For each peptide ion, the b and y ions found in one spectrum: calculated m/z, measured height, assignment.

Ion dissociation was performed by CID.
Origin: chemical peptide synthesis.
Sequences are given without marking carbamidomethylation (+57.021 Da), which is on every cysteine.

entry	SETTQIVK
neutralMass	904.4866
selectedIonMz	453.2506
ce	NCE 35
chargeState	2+
     Ion m/z    intensity        label
      147.11            5           y1
      217.08           45           b2
      246.18            5           y2
      318.13            5           b3
      359.27            5           y3
      487.32            3           y4
      588.37           16           y5
      660.32            3           b6
      689.42          100           y6
      759.39           13           b7

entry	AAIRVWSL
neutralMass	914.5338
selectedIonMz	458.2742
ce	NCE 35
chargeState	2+
     Ion m/z    intensity        label
      132.10            4           y1
      143.08            4           b2
      219.13           62           y2
      256.17            3           b3
      349.21            4         b6^2
      387.24           11         y6^2
      392.73           35         b7^2
      405.21           19           y3
      412.27           15           b4
      422.76            7         y7^2
      504.28            7           y4
      511.34           27           b5
      660.38           14           y5
      697.41          100           b6
      773.47           26           y6
      784.45           48           b7
      844.50            1           y7

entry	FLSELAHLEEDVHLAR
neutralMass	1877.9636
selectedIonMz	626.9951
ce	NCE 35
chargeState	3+
     Ion m/z    intensity        label
      246.16            1           y2
      248.65            3         y4^2
      261.16            5           b2
      298.19            5         y5^2
      348.19            1           b3
      355.70            3         y6^2
      359.24            4           y3
      399.71            2         b7^2
      420.22            2         y7^2
      456.25            1         b8^2
      477.23            2           b4
      484.74            2         y8^2
      496.30           10           y4
      520.77            3         b9^2
      541.29            3         y9^2
      585.30            3        b10^2
      590.32            6           b5
      595.37           11           y5
      609.81           34        y10^2
      642.81            2        b11^2
      645.33           12        y11^2
      692.34            1        b12^2
      701.88            7        y12^2
      710.39            2           y6
      760.87            3        b13^2
      766.40            9        y13^2
      798.41            2           b7
      809.91          100        y14^2
      817.41            4        b14^2
      839.44            3           y7
      852.93            3        b15^2
      866.45            8        y15^2
      968.48            3           y8
     1040.54            2           b9
     1081.56            2           y9
     1284.61            2          b11

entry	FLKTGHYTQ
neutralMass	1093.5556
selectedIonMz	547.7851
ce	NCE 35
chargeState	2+
     Ion m/z    intensity        label
      245.65            1         b4^2
      248.12           29           y2
      261.16           21           b2
      342.70            3         b6^2
      389.25           11           b3
      411.19           23           y3
      417.71           52         y7^2
      424.23            8         b7^2
      474.25           15         y8^2
      474.75           38         b8^2
      490.30           16           b4
      605.27           14           y5
      684.38           37           b6
      706.32           60           y6
      834.41          100           y7
      847.45           44           b7
      948.49           38           b8

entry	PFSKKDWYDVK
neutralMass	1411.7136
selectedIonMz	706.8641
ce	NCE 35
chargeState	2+
     Ion m/z    intensity        label
      245.13            7           b2
      246.18           31           y2
      332.16            9           b3
      361.21            7           y3
      460.26           16           b4
      524.27            6           y4
      526.76            5         b8^2
      541.29            2         y8^2
      584.28           35         b9^2
      588.35           12           b5
      633.81           53        b10^2
      658.34           22        y10^2
      710.35            5           y5
      825.38           30           y6
      889.46            9           b7
      953.47           40           y7
     1052.52           13           b8
     1081.57           10           y8
     1167.55          100           b9
     1168.60           69           y9
     1266.62           19          b10
     1315.67            2          y10

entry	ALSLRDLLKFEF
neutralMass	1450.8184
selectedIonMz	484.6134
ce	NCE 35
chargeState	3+
     Ion m/z    intensity        label
      166.09            2           y1
      185.13            6           b2
      342.19            1         y5^2
      385.24            4           b4
      442.20            3           y3
      456.25            4         y7^2
      570.29            2           y4
      590.84            3         y9^2
      634.36          100        y10^2
      643.88           14        b11^2
      683.38            5           y5
      690.90            2        y11^2

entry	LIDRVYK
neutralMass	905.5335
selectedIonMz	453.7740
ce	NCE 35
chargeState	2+
     Ion m/z    intensity        label
      147.11           13           y1
      227.18           16           b2
      283.18            2         y4^2
      310.18           18           y2
      340.69            4         y5^2
      342.20           20           b3
      380.72            1         b6^2
      397.23           16         y6^2
      409.24            3           y3
      498.30            9           b4
      565.35           38           y4
      597.37           31           b5
      680.37          100           y5
      760.44           83           b6
      793.46           12           y6

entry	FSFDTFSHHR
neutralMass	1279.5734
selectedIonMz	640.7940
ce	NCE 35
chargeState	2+
     Ion m/z    intensity        label
      235.11           15           b2
      312.18           38           y2
      342.17            2         y5^2
      382.18            2           b3
      392.70           18         y6^2
      449.24           35           y3
      450.21           26         y7^2
      497.20           27           b4
      523.74          100         y8^2
      536.27           62           y4
      553.74            3         b9^2
      567.26           55         y9^2
      598.25           10           b5
      683.34           50           y5
      745.32            5           b6
      784.38           83           y6
      832.35            3           b7
      899.41           41           y7
      969.41           27           b8
     1046.48           20           y8
     1106.47           29           b9
     1133.51            3           y9